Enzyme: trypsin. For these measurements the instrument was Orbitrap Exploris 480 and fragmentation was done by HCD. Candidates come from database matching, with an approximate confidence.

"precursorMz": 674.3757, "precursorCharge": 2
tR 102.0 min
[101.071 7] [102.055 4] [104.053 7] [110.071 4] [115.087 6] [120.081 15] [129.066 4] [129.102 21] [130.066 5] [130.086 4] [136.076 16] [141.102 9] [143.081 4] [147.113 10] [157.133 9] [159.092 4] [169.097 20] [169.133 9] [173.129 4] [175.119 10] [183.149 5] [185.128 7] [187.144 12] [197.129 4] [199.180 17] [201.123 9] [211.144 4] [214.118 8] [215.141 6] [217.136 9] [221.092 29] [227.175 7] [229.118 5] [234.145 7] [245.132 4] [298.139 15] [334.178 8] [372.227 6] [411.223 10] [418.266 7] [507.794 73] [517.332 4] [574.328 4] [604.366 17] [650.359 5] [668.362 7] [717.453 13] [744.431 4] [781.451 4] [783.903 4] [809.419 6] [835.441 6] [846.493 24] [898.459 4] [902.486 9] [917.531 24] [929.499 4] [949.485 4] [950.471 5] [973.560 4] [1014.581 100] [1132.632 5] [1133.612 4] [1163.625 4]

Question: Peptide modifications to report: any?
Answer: No, none to report.

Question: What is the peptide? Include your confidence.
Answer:
- YGIPAEISVALSK (firm)

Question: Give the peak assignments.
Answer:
m/z 1014.581: y10
m/z 507.794: y10^2
m/z 221.092: b2
m/z 846.493: y8
m/z 917.531: y9
m/z 129.102: y1-H2O
m/z 169.097: int(PA)
m/z 604.366: y6
m/z 136.076: immonium Y
m/z 298.139: int(PAE)
m/z 717.453: y7
m/z 411.223: int(IPAE)
m/z 147.113: y1
m/z 157.133: int(AL-CO)
m/z 201.123: int(IS)
m/z 141.102: int(PA-CO)
m/z 334.178: b3
m/z 234.145: y2
m/z 418.266: y4
m/z 185.128: int(AL)
m/z 183.149: int(IP-CO)
m/z 102.055: immonium E
m/z 130.086: y1-NH3
m/z 211.144: int(IP)
m/z 173.129: int(IS-CO)
m/z 517.332: y5

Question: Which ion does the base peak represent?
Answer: m/z 1014.581 = y10; the last 10 residues (PAEISVALSK), charge 1+.

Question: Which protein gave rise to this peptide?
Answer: Ribose 1,5-bisphosphate phosphokinase PhnN (phnN, Q1MN00, Rhizobium johnstonii), residues 91 to 103.

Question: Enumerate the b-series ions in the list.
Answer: b2 and b3.